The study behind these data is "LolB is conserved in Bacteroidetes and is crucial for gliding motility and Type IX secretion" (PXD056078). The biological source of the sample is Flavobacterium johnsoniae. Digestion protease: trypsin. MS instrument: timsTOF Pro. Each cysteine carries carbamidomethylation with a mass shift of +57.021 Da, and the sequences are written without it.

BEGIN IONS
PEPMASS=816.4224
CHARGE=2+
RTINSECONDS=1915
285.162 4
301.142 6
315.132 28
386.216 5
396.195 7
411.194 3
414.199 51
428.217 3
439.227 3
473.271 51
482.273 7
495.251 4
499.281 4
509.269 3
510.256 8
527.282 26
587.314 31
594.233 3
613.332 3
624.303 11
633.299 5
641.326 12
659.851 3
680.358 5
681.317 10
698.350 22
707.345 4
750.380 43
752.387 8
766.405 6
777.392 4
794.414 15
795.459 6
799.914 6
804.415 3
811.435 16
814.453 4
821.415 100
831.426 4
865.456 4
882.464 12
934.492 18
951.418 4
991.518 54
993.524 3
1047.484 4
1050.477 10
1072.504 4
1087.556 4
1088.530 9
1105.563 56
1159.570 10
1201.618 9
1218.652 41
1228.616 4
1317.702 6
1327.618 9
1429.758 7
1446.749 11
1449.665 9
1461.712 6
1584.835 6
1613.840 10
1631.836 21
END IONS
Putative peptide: NAEVLNGIAYNPQTK
Confidence: 99%
Chemical formula: C71H114N20O24 | Monoisotopic mass: 1630.8315 Da | Precursor error: -0.8 ppm | Bond coverage: 10 of 14 | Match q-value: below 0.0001 | Protein match: Glutamine cyclotransferase (BKM63_22030, A0A1J7CDB0) | Protein positions: 316-330
Peak annotations: 821.415 = y7+ | 1105.563 = y10+ | 991.518 = y9+ | 473.271 = y4+ | 414.199 = b4+ | 750.380 = y6+ | 1218.652 = y11+ | 587.314 = y5+ | 315.132 = b3+ | 527.282 = b5+ | 698.350 = b7+ | 1631.836 = p+ | 934.492 = y8+ | 811.435 = b8+ | 794.414 = b8-NH3+ | 641.326 = b6+ | 882.464 = b9+ | 1446.749 = y13+ | 624.303 = b6-NH3+ | 681.317 = b7-NH3+ | 1159.570 = b11+ | 1201.618 = y11-NH3+ | 1088.530 = y10-NH3+ | 510.256 = b5-NH3+ | 1429.758 = y13-NH3+ | 396.195 = b4-H2O+ | 1317.702 = y12+ | 865.456 = b9-NH3+ | 1087.556 = y10-H2O+ | 509.269 = b5-H2O+ | 613.332 = a6+